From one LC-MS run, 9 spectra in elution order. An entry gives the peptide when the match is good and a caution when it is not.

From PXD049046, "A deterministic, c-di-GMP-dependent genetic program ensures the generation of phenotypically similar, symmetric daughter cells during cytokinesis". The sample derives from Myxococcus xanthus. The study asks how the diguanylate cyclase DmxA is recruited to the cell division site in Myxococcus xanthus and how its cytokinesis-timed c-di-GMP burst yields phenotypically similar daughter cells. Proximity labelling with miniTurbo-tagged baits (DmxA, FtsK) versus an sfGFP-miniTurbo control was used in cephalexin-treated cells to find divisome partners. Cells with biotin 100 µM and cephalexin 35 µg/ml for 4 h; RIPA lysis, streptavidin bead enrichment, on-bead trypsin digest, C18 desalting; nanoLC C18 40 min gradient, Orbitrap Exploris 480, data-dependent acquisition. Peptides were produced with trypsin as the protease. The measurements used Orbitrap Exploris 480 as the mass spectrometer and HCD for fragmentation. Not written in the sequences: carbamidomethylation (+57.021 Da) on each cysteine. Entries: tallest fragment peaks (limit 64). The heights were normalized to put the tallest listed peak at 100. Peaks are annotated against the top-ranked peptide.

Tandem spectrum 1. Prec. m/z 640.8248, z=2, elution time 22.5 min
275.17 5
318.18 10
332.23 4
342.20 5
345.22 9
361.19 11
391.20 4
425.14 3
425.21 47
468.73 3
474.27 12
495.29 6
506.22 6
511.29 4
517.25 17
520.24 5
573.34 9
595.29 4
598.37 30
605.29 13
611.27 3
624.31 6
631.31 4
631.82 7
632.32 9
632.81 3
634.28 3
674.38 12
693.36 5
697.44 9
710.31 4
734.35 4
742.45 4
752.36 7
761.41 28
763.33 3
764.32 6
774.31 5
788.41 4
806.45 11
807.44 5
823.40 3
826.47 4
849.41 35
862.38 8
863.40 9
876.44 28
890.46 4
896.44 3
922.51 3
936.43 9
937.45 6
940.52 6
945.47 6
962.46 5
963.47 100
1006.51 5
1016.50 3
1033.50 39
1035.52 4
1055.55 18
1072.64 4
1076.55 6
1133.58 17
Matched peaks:
391.20 → y3
506.22 → y4
605.29 → y5
752.36 → y6
849.41 → y7
425.21 → y7++
936.43 → y8
468.73 → y8++
1033.50 → y9
517.25 → y9++
734.35 → y6-H2O
631.31 → parent-H2O++
Peptide matches:
* FVPSPFVDSER picked at isotope +1 - fairly confident
Molecular formula: C59H86N14O18; Backbone bonds with an ion: 7 of 10; Species: Myxococcus xanthus; Stretches of unproven order: F1-V2, S9-R11

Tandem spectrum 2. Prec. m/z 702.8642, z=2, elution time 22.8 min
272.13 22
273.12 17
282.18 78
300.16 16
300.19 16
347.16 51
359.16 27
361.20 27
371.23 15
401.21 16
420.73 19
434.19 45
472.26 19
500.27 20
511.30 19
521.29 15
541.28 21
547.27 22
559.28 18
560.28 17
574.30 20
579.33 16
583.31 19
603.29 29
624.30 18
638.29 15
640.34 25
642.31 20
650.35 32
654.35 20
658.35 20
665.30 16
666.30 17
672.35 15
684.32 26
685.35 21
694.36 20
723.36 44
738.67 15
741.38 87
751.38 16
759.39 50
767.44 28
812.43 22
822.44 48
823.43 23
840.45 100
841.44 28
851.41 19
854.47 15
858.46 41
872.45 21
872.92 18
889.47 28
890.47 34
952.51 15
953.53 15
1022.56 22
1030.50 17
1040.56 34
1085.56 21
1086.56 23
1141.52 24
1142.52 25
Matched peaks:
347.16 → y4
434.19 → y5
547.27 → y6
300.19 → b3
371.23 → b4
500.27 → b5
658.35 → b7
759.39 → b8
858.46 → b9
282.18 → b3-H2O
583.31 → b6-H2O
741.38 → b8-H2O
840.45 → b9-H2O
953.53 → b10-H2O
1040.56 → b11-H2O
694.36 → parent-NH3++
272.13 → internal VGD
300.16 → internal VAE
359.16 → internal AETG
401.21 → internal TVAE
Peptide matches:
* VTVAETGTVLSVGDG - confident
Molecular formula: C59H101N15O24; Precursor mass error: -0.4 ppm; Backbone bonds with an ion: 8 of 14; Species: Myxococcus xanthus; Stretches of unproven order: V1-V3, T6-G7, V12-G15

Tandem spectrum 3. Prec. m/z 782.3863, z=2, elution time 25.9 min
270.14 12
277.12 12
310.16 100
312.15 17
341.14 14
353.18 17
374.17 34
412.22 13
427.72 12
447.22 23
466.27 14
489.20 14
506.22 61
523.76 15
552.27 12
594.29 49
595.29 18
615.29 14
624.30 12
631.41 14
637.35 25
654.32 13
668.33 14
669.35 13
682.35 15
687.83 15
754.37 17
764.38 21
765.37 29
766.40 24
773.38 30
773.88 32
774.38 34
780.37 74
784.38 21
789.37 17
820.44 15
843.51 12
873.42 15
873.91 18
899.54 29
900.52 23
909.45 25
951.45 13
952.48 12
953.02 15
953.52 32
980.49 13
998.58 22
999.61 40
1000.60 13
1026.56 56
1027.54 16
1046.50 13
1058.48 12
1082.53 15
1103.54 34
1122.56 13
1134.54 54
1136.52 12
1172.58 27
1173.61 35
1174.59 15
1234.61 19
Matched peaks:
447.22 → y4
594.29 → y5
780.37 → y6
1134.54 → y7
687.83 → y10-NH3++
412.22 → b5-H2O
766.40 → b6-H2O
952.48 → b7-H2O
773.38 → parent-H2O++
773.88 → parent-NH3++
774.38 → parent-NH3++ isotope
Peptide matches:
* ATGTVK(bio)WFNDAK - tentative

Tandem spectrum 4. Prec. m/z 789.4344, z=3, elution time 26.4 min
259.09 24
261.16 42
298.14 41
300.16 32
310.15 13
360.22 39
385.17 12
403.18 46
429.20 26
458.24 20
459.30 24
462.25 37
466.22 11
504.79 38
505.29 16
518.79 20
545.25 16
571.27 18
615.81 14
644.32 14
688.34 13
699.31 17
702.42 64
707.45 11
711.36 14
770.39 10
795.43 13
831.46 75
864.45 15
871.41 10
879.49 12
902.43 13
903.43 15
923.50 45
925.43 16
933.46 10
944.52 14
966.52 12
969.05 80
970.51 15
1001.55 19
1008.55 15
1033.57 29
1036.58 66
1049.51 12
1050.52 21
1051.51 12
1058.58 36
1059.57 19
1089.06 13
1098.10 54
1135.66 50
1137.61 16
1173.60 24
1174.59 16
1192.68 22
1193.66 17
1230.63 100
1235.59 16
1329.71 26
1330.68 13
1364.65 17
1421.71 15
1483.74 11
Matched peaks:
261.16 → y2
360.22 → y3
702.42 → y7
831.46 → y8
944.52 → y9
1001.55 → y10
1058.58 → y11
1173.60 → y12
1230.63 → y13
615.81 → y13++
1329.71 → y14
969.05 → y19++
1033.57 → y20++
1098.10 → y21++
300.16 → b3
429.20 → b4
795.43 → b7
923.50 → b8
462.25 → b8++
1036.58 → b9
518.79 → b9++
1135.66 → b10
1192.68 → b11
711.36 → b14++
259.09 → internal EE
Peptide matches:
* AVEEPLRQIVGN(deam)GGLEGSVVVNK picked at isotope +1 - fairly confident
Molecular formula: C102H173N29O35; Backbone bonds with an ion: 15 of 22; Species: Myxococcus xanthus; Stretches of unproven order: A1-V2, P5-R7, G17-V20, N22-K23

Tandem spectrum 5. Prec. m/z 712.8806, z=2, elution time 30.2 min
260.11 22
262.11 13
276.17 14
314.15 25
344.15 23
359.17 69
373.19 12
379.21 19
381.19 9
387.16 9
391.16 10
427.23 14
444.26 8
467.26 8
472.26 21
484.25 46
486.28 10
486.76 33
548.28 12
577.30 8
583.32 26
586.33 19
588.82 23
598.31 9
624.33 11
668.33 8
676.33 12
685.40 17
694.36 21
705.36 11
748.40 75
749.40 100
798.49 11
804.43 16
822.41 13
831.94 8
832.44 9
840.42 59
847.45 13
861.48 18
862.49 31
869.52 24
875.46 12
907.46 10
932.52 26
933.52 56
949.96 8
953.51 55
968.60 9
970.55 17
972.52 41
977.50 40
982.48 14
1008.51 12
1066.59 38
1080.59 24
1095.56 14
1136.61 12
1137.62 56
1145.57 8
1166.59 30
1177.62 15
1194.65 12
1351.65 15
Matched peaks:
314.15 → y3
427.23 → y4
484.25 → y5
583.32 → y6
840.42 → y8
953.51 → y9
1066.59 → y10
1194.65 → y11
359.17 → b3
472.26 → b4
694.36 → y7-NH3
822.41 → y8-H2O
1177.62 → y11-NH3
588.82 → y11-H2O++
444.26 → a4
373.19 → internal MQL
486.28 → internal MQLL
Peptide matches:
* VMQLLEQVGLASH - confident
Molecular formula: C62H105N17O19S; Precursor mass error: -1.9 ppm; Backbone bonds with an ion: 8 of 12; Species: Myxococcus xanthus; Stretches of unproven order: V1-M2, E6-Q7, A11-H13

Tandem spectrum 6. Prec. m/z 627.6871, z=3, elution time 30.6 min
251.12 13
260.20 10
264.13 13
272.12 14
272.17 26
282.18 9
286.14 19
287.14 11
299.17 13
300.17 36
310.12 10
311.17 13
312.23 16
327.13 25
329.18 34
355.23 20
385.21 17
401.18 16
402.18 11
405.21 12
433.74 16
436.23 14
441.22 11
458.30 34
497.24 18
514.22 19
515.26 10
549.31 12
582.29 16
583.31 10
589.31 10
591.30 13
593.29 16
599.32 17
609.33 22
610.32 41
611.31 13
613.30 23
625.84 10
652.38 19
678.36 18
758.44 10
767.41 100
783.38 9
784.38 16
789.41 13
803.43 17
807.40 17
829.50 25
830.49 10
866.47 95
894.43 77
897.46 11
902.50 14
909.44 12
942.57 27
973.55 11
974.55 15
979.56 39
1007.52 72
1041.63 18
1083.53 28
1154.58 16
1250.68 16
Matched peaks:
260.20 → y2
458.30 → y4
652.38 → y6
767.41 → y7
866.47 → y8
433.74 → y8++
979.56 → y9
1250.68 → y12
625.84 → y12++
355.23 → b3
803.43 → b7
902.50 → b8
272.12 → internal GDV
286.14 → internal LGD
310.12 → internal N(deam)GH
312.23 → internal VIV
385.21 → internal LGDV
405.21 → internal LQY
Peptide matches:
* LLQYLGDVIVN(deam)GHPTIK - confident
Molecular formula: C87H141N21O25; Precursor mass error: -0.7 ppm; Backbone bonds with an ion: 9 of 16; Stretches of unproven order: L1-Q3, Y4-L5, G6-D7, G12-H13, P14-T15, I16-K17

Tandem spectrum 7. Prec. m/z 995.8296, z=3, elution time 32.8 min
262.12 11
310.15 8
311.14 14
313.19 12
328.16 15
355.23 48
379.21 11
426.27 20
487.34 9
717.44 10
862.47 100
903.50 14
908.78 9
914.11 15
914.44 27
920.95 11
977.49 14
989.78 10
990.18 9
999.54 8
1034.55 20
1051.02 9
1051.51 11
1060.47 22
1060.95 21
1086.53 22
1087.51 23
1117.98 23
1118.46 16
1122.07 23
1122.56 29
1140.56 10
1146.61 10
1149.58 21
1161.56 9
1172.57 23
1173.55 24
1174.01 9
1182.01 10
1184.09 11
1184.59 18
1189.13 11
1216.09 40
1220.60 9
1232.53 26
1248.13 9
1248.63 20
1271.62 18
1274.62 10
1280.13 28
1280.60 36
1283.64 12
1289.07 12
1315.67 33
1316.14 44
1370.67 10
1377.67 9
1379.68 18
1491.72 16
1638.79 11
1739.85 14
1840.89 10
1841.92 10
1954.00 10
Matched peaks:
487.34 → y4
717.44 → y6
903.50 → y8
1034.55 → y9
1149.58 → y10
1248.63 → y11
1377.67 → y12
1491.72 → y13
1638.79 → y14
1739.85 → y15
1840.89 → y16
920.95 → y16++
1954.00 → y17
977.49 → y17++
1051.02 → y18++
1086.53 → y19++
1122.07 → y20++
1172.57 → y21++
1216.09 → y22++
1280.60 → y23++
1316.14 → y24++
355.23 → b3
426.27 → b4
1140.56 → y21-CH4SO++
1184.09 → y22-CH4SO++
1271.62 → y23-H2O++
262.12 → internal FN
313.19 → internal IQA
1184.59 → y22-CH4SO++ isotope
Peptide matches:
* LIQAQ(deam)STAAM(ox)LTTFNEVDMGEVMALRK - leaning
* LIQAQSTAAM(ox)LTTFNEVDMGEVMALRK picked at isotope +1 - doubtful
The extra dalton could be deamidation or an isotope peak.

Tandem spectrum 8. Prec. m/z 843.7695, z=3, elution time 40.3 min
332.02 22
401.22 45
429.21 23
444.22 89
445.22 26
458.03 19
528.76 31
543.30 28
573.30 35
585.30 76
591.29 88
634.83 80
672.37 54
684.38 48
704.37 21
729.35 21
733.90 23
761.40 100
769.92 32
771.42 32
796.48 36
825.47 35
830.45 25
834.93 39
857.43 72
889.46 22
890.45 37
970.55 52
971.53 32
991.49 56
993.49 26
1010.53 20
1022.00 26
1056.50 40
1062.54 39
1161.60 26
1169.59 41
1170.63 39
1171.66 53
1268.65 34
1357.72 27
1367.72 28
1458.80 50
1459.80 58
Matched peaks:
444.22 → y4
591.29 → y5
704.37 → y6
761.40 → y7
890.45 → y8
991.49 → y9
1062.54 → y10
1161.60 → y11
543.30 → b5
1056.50 → b10
528.76 → b10++
1169.59 → b11
585.30 → b11++
1268.65 → b12
634.83 → b12++
1367.72 → b13
684.38 → b13++
733.90 → b14++
Peptide matches:
* SREGIPSEAELVVVATEGLFPDGR picked at isotope +1 - confident
Molecular formula: C110H178N30O38; Backbone bonds with an ion: 12 of 23; Species: Myxococcus xanthus; Stretches of unproven order: S1-I5, P6-E10, P21-R24

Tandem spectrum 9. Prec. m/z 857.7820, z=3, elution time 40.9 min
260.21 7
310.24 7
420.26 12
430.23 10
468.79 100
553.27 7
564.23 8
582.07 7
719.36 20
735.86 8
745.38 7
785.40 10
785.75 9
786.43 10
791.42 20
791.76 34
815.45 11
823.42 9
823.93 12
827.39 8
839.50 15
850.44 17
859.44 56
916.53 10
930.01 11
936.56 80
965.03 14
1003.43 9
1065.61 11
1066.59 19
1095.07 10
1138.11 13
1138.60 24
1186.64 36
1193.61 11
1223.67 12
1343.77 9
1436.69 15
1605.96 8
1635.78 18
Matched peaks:
839.50 → y8
420.26 → y8++
936.56 → y9
468.79 → y9++
1065.61 → y10
1223.67 → y12
823.42 → y16++
965.03 → y19++
1138.11 → y23++
1186.64 → y24++
791.42 → y24+++
1635.78 → b18
791.76 → y24+++ isotope
Peptide matches:
* GAAPSGTTAVLSALESAEPPALAALQR with a sodium ion in place of a proton (+21.982 Da) (unlocalised) - tentative